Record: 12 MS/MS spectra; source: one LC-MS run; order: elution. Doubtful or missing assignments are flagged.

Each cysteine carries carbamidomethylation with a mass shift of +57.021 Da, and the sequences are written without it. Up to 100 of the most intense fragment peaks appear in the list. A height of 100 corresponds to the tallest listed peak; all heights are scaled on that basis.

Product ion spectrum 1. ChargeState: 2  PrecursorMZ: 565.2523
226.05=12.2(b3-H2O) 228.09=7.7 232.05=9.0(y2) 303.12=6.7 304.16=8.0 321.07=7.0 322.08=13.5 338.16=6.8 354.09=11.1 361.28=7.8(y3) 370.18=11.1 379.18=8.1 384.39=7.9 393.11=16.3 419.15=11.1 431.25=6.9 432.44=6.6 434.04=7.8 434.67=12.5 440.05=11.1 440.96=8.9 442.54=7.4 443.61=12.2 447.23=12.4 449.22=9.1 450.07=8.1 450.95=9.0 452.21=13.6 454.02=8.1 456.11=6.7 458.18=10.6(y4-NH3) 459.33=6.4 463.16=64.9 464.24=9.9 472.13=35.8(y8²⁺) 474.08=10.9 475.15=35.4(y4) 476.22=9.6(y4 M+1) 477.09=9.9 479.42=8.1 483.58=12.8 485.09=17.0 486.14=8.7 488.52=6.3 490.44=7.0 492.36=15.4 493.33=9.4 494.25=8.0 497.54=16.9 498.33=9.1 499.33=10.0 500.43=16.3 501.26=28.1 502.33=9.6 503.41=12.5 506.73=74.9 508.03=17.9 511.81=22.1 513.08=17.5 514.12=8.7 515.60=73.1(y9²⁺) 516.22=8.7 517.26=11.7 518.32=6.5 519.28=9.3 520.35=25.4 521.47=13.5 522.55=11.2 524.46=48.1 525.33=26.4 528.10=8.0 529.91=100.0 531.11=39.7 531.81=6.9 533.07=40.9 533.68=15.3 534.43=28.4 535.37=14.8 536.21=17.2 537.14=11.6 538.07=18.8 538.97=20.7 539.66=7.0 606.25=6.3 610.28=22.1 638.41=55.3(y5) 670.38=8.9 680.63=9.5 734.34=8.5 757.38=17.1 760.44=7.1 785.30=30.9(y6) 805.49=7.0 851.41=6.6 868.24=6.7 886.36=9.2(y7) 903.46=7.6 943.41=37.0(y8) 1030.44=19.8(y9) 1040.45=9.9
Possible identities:
- VSGTM(+15.99)YNT(+27.99)GR 85%

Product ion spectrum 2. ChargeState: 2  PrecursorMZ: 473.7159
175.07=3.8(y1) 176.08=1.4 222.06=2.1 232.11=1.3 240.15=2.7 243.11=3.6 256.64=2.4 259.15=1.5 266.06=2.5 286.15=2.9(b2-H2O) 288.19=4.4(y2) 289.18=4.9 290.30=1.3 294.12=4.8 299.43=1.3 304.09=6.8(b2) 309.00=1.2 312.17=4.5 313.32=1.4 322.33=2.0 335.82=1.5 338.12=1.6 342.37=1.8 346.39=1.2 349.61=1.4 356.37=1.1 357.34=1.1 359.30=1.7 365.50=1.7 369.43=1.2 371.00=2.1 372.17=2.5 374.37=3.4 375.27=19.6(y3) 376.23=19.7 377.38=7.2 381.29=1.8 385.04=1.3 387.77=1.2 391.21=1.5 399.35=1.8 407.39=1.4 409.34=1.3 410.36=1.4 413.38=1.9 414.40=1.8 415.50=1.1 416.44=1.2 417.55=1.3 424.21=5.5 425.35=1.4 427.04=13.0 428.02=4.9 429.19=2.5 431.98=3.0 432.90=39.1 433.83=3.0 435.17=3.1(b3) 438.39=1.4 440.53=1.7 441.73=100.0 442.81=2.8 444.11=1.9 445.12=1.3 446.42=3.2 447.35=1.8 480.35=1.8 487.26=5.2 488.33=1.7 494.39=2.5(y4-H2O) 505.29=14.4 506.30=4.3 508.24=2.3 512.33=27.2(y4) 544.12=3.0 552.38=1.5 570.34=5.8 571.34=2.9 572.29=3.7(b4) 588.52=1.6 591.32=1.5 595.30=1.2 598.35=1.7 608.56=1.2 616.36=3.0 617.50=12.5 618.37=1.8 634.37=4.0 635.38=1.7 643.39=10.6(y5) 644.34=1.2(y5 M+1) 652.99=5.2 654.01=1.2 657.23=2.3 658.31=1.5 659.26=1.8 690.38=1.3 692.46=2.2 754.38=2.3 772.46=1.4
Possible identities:
- (+27.99)-M(+15.99)QMHSLR 90%

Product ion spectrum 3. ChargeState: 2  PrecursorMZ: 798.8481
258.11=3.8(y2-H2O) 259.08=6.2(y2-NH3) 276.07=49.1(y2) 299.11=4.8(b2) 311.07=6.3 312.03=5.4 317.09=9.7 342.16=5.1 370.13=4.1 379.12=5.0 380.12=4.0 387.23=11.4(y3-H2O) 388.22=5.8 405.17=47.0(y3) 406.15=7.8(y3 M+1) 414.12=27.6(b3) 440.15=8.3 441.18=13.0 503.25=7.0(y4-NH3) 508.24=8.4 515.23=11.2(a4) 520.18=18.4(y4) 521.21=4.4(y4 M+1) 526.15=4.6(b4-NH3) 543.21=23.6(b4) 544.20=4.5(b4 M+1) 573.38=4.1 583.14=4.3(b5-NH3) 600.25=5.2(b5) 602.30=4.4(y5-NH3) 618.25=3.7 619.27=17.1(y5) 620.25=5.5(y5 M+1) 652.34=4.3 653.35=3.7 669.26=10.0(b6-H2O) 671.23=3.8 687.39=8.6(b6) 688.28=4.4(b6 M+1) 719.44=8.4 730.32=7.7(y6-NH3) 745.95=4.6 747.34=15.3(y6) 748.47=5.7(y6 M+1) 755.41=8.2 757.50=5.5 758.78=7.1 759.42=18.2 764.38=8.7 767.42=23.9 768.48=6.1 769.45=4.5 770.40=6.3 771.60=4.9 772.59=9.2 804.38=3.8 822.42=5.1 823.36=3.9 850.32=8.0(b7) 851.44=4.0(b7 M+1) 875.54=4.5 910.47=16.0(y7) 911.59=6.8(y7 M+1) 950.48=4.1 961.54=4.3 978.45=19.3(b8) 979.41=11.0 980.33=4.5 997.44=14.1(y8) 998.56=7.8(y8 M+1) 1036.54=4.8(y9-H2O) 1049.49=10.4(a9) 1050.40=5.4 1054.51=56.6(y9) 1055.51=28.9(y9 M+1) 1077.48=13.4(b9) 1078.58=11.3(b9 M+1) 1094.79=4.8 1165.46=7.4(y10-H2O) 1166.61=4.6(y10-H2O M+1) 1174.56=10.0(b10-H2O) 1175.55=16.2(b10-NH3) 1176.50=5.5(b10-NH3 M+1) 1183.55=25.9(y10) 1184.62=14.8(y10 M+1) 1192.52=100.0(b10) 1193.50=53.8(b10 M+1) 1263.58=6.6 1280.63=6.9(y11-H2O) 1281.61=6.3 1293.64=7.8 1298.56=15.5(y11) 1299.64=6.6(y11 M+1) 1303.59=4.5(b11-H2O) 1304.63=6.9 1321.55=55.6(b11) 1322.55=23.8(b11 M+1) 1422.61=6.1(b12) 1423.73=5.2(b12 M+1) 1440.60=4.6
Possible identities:
- (+27.99)-NRDEGSYQVDETR 90%

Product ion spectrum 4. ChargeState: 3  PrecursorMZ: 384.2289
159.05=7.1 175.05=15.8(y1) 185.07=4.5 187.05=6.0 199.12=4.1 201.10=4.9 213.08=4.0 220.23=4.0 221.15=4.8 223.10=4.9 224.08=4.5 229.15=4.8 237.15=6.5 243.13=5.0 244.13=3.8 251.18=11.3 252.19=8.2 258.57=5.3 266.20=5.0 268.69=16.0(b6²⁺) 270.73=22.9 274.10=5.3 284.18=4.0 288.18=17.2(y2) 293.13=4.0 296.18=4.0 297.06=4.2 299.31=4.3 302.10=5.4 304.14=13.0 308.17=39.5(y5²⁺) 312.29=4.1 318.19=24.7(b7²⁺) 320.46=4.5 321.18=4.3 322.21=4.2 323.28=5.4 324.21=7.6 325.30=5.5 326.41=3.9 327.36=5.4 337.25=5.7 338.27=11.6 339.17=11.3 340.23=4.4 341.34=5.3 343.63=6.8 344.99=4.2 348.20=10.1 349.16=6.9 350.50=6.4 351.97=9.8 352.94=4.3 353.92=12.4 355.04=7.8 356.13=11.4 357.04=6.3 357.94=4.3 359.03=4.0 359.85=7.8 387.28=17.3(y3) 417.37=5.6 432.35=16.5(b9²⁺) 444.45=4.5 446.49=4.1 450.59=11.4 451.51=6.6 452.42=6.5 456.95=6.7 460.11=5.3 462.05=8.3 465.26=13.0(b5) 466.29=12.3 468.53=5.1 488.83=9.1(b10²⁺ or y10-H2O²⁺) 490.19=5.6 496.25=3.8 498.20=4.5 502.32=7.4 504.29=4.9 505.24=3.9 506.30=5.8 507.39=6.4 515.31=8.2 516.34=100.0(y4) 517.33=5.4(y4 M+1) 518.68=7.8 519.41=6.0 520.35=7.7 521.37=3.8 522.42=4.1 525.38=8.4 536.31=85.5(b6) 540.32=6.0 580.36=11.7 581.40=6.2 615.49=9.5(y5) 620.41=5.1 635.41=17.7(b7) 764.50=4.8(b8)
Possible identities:
- RGPPGAVEVIR 99%

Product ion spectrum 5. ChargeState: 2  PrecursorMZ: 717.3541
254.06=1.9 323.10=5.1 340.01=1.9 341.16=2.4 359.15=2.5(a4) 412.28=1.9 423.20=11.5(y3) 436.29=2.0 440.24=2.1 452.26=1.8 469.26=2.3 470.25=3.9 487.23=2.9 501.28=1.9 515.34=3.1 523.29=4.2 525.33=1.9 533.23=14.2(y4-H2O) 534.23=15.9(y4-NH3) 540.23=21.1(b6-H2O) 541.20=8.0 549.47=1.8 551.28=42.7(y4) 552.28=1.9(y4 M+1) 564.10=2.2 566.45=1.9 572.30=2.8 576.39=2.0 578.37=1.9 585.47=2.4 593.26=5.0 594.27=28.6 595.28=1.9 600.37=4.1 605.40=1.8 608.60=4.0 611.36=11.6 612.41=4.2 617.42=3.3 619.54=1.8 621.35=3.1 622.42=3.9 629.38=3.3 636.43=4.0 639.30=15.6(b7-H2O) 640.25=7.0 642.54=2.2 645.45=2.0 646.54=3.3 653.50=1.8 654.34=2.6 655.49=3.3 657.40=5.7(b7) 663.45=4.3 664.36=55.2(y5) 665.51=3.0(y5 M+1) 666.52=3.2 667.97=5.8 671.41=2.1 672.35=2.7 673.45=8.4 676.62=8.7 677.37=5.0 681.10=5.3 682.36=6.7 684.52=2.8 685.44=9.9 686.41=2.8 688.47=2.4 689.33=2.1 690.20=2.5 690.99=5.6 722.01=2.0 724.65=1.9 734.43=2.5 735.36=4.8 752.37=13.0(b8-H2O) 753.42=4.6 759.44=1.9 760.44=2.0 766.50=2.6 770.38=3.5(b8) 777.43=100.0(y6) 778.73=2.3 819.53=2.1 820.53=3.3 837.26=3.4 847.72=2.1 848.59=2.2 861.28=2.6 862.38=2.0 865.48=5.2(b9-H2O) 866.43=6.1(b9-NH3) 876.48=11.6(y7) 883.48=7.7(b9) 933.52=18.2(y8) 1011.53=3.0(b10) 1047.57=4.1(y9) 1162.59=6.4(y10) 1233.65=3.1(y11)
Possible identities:
- EAAS(+27.99)NGVLIQM(+15.99)EK 85%

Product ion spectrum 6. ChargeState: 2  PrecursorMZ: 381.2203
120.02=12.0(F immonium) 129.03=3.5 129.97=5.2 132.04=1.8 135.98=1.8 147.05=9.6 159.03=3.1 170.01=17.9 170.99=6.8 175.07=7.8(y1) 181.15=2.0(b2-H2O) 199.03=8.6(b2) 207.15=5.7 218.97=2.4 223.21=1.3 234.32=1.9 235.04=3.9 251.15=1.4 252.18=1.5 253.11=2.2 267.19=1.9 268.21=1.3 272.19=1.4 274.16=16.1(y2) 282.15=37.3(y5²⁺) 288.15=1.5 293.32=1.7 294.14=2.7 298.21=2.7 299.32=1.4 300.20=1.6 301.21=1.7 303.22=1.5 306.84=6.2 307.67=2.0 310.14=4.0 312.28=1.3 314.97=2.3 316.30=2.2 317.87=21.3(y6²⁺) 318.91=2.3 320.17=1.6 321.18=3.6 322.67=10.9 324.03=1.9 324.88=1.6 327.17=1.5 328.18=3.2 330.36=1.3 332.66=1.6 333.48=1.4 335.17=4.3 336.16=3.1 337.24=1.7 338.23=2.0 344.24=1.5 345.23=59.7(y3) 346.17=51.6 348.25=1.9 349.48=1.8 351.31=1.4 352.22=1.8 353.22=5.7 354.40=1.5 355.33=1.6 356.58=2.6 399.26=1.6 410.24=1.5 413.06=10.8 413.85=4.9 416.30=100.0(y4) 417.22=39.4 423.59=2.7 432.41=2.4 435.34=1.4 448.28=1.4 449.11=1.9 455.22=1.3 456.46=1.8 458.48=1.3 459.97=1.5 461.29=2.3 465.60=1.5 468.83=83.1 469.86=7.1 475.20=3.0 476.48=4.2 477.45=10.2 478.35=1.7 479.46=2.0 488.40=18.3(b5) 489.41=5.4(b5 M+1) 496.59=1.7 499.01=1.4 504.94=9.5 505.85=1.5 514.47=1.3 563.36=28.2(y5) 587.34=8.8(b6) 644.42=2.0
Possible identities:
- (+27.99)-VAFAAVR 90%

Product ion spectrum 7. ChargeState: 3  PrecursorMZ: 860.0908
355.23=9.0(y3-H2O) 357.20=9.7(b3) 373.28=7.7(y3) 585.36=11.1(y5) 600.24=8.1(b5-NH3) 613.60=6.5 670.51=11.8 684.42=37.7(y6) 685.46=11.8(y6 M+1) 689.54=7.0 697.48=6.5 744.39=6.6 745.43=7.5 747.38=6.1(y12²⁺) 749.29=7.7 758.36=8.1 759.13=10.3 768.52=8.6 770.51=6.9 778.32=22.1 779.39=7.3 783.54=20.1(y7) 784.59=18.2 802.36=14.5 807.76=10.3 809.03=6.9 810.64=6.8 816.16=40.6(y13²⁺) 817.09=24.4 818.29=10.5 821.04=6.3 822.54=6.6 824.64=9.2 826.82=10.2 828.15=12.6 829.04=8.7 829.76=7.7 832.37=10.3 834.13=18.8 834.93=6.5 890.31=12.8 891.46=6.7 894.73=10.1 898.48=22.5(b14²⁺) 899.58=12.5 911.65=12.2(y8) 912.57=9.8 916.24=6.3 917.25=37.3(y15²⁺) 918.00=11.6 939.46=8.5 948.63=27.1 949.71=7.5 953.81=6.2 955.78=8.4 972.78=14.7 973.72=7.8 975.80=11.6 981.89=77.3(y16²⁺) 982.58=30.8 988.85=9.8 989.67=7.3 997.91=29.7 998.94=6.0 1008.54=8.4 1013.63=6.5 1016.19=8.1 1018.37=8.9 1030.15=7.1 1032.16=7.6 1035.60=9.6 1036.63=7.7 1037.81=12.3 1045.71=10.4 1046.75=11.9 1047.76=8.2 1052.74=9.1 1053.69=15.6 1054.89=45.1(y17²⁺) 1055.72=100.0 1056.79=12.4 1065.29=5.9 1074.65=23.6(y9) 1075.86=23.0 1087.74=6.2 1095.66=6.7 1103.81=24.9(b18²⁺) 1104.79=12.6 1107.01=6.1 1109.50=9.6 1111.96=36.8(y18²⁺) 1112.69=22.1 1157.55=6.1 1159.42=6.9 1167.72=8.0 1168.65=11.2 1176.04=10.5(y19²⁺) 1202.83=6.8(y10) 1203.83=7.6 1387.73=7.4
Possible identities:
- LDQLFEMADQYQYQVVLVEPK and a sodium ion in place of a proton (+21.982 Da), position not fixed by the fragments 90%

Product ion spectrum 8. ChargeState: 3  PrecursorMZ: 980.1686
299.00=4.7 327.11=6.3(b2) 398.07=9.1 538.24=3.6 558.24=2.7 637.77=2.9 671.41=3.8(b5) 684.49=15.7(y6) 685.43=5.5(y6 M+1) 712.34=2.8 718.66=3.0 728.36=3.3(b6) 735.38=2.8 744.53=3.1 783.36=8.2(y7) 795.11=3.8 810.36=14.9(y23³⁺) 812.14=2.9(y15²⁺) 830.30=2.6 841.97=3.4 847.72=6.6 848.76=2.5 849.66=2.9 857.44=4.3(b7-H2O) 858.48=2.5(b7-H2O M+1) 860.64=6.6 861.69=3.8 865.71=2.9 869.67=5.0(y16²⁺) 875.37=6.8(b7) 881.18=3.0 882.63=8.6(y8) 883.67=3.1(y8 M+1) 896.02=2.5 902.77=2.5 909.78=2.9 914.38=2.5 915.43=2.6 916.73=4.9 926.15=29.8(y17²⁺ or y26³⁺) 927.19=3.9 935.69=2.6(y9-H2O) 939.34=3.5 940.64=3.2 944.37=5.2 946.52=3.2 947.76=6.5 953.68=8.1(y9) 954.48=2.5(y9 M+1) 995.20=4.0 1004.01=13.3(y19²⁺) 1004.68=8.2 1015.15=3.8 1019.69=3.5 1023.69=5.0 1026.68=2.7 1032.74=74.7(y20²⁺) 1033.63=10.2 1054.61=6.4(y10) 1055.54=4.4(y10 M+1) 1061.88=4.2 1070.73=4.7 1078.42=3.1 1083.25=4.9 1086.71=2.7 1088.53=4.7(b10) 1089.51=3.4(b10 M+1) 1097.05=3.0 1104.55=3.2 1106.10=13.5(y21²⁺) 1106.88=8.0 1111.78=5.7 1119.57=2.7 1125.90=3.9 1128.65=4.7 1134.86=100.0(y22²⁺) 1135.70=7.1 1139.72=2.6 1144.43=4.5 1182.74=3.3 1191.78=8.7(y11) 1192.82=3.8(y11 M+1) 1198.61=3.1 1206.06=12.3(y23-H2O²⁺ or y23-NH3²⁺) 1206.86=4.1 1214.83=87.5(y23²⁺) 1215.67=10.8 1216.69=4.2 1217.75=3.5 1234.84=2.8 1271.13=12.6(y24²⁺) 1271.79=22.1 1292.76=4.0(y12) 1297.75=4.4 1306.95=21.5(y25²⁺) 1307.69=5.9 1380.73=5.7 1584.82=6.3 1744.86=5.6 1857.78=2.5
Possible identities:
- YYALCGFGGVLS(+27.99)CGLTHTAVVPLDLVK 85%

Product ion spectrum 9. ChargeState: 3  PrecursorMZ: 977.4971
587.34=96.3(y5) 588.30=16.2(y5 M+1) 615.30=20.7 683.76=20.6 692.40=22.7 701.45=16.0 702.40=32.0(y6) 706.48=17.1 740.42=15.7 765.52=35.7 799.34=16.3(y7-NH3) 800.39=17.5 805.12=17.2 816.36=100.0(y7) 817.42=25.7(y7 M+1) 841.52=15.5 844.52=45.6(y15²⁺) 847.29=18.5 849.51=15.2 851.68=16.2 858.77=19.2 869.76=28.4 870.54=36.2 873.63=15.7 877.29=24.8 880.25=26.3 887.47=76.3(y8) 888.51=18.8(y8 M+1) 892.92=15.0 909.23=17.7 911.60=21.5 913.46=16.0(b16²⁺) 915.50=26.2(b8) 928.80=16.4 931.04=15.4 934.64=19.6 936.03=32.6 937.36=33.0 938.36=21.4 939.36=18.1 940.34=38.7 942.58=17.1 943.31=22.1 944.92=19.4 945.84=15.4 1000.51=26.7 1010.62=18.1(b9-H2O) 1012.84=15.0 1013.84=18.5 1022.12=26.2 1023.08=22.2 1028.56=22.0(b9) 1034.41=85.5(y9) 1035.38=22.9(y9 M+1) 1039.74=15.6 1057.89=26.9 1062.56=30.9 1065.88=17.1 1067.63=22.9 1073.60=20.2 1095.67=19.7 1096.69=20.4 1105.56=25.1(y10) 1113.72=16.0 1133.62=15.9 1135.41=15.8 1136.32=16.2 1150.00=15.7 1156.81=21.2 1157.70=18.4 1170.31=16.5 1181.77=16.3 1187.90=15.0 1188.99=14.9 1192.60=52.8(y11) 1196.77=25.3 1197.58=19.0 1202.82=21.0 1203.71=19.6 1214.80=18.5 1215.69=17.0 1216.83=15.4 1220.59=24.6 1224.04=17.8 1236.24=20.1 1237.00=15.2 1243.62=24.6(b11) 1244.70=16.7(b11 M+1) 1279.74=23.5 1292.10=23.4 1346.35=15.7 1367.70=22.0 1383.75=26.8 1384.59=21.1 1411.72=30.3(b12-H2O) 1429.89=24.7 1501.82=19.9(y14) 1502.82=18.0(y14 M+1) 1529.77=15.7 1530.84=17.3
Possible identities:
- (+27.99)-QTVQVSLMLNTWPVISAFANDPDVTR 25%
- QTVQVS(+27.99)LMLNTWPVISAFANDPDVTR 15%
- QTVQVSLMLNTWPVIS(+27.99)AFANDPDVTR 15%
- QT(+27.99)VQVSLMLNTWPVISAFANDPDVTR 5%
The fragments leave the site open.

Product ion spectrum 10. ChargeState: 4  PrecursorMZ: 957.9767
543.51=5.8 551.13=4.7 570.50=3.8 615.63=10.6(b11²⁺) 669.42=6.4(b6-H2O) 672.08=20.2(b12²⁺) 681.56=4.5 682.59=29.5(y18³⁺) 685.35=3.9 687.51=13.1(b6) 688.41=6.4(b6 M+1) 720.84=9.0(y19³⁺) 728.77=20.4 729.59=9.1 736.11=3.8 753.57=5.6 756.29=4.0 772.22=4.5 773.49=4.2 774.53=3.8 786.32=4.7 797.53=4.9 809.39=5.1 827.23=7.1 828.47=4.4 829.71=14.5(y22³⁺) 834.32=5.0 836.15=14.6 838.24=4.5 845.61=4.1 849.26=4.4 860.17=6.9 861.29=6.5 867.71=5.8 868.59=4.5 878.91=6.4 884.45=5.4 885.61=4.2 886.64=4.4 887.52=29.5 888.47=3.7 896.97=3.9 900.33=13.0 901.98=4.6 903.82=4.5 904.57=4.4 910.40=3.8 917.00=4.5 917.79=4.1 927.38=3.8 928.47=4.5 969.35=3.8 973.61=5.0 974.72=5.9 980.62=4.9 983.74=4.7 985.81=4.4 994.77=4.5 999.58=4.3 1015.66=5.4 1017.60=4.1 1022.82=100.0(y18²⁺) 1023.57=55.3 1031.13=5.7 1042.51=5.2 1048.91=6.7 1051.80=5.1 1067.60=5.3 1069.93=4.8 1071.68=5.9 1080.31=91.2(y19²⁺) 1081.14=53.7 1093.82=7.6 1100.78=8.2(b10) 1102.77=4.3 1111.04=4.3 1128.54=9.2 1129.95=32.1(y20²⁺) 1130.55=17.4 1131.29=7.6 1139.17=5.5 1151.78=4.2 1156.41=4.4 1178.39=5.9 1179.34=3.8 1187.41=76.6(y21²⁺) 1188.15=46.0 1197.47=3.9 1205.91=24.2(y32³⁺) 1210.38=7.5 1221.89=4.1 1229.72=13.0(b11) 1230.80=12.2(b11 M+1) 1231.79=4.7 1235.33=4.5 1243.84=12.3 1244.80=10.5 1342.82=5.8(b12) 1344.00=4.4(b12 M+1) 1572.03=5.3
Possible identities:
- TLPYLVSNVIELLDVDPN(+0.98)DQEEDGANIDLDSQRK 40%
- TLPYLVSNVIELLDVDPNDQEEDGAN(+0.98)IDLDSQRK 25%
- TLPYLVSNVIELLDVDPNDQ(+0.98)EEDGANIDLDSQRK 15%
The fragments leave the site open.

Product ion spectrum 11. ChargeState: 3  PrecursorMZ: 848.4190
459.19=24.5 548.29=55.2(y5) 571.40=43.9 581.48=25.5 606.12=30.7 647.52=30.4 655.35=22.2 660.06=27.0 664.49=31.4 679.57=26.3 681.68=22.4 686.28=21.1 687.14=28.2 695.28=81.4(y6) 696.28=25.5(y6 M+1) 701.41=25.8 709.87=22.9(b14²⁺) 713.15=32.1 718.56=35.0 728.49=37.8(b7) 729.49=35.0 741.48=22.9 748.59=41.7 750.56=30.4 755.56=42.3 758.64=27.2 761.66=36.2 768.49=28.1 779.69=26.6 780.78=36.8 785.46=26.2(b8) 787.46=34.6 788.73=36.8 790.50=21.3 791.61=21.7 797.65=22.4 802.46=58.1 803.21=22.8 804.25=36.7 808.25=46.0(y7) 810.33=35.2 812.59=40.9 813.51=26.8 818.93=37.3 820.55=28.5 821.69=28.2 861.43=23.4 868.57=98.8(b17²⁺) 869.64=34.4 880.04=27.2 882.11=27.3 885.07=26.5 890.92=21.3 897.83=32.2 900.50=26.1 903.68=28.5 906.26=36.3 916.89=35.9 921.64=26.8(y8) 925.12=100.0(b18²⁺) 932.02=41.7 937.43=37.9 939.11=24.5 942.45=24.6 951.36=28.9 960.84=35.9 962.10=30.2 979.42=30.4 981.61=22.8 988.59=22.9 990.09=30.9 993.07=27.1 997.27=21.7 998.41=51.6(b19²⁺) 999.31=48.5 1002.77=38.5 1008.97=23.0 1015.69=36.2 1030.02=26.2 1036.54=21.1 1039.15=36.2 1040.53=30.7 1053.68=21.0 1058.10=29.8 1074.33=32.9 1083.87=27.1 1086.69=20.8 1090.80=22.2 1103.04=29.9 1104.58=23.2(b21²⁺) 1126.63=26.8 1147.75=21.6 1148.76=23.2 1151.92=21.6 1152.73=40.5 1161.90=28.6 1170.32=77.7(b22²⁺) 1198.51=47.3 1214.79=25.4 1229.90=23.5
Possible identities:
- N(+0.98)SLLGIEGANSIFTGFLLFPDMDA 85%

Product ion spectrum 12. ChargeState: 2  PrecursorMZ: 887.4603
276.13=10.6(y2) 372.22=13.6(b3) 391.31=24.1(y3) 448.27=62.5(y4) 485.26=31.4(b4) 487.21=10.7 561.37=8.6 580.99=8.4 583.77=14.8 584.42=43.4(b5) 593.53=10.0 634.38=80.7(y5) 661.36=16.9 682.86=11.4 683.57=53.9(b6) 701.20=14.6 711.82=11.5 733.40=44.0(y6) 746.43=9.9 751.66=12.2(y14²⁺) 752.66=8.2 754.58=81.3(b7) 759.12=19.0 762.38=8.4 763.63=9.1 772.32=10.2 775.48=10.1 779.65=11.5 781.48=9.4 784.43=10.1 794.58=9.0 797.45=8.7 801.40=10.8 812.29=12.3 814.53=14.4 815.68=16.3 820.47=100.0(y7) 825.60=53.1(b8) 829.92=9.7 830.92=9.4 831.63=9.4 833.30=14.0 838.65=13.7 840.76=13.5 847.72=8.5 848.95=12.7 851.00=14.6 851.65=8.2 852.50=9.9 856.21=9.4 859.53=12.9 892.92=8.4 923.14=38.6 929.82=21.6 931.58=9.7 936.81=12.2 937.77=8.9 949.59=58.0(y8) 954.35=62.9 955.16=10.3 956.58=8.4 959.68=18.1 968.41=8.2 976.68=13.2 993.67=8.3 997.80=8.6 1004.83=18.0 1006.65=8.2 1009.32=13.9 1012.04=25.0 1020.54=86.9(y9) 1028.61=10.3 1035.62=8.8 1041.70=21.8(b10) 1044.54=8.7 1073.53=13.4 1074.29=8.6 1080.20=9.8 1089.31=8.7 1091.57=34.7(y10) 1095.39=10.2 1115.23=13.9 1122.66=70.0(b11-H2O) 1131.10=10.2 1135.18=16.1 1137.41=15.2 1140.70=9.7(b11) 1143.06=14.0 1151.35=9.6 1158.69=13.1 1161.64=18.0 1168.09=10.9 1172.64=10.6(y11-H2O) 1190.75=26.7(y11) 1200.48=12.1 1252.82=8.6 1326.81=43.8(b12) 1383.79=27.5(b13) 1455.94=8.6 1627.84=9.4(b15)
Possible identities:
- (+27.99)-IMVLVVAAESVWGDEK 90%

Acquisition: Species listed for the study: Mus musculus and Rattus norvegicus. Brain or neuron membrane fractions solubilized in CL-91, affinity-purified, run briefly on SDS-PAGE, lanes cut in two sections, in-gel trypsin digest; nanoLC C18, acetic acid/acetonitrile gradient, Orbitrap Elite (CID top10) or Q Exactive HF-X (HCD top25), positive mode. Sample details: material: brain membrane fraction; treatment: affinity purification with anti-NRX1-3; method: Orbitrap Elite, CID top10. Proteins were cut into peptides with trypsin. Fragmented using CID. Fragment m/z values are accurate only to about 0.5.